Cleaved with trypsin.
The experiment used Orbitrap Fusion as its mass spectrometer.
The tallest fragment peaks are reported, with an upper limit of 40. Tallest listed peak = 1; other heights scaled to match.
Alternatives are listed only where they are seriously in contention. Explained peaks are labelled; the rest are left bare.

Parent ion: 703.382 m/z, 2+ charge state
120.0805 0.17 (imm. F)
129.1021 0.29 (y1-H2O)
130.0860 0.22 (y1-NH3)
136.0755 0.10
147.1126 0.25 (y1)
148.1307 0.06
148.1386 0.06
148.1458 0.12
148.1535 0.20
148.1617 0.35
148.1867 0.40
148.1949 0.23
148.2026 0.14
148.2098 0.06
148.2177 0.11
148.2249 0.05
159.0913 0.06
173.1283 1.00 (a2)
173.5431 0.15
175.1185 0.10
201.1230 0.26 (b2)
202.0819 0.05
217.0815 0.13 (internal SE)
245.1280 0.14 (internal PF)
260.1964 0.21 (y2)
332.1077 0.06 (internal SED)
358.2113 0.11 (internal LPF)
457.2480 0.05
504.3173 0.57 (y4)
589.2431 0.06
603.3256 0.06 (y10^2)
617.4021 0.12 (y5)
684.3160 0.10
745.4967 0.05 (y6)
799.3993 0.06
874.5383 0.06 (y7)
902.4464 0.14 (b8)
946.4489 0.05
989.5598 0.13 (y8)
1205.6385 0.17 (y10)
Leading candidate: SLSEDEKLPFIK (confidence 99%)
PTMs: none
Chemical formula: C64H104N14O21
Matched intensity: 62%
Cleavages seen: 8 of 11
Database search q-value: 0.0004